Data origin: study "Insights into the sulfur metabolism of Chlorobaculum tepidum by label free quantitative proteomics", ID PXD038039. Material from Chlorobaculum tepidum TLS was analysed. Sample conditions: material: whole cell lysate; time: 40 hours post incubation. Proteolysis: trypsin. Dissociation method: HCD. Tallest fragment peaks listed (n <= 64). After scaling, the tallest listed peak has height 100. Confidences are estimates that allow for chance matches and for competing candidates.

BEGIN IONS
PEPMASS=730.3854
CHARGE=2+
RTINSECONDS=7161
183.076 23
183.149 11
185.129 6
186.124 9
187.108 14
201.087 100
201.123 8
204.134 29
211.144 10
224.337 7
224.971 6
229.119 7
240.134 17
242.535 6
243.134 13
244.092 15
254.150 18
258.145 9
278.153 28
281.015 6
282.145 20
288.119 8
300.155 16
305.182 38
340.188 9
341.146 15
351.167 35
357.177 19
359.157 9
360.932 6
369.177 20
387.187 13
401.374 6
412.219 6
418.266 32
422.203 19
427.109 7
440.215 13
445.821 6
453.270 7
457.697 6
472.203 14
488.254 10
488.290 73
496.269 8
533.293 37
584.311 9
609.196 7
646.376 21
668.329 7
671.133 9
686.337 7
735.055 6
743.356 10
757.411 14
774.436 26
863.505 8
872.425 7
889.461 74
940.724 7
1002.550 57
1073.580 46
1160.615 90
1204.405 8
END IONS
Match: EAVSALDQLDLTGK (prob. 99%)
Mods: none
Chemical formula: C62H106N16O24
Monoisotopic mass: 1458.7566 Da
Mass error: -0.2 ppm
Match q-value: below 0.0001
Source protein: Flavodoxin (fld, Q8KBP7)
Taxon: Chlorobaculum tepidum
Precursor neutral mass: 1458.756 Da
Order taken from the database: E1-A2, G13-K14
Ions assigned: b2-H2O 183.076, internal AL 185.129, y2-H2O 186.124, y2-NH3 187.108, b2 201.087, internal LD-CO 201.123, y2 204.134, internal LD 229.119, internal AVS-H2O 240.134, internal DQ 244.092, internal AVS 258.145, b3-H2O 282.145, b3 300.155, y3 305.182, internal LDQ 357.177, b4-H2O 369.177, b4 387.187, y4 418.266, b5-H2O 440.215, internal DQLD 472.203, y5 533.293, y6 646.376, b7-H2O 668.329, b7 686.337, y7-NH3 757.411, y7 774.436, y8 889.461, y9 1002.550, y10 1073.580, y11 1160.615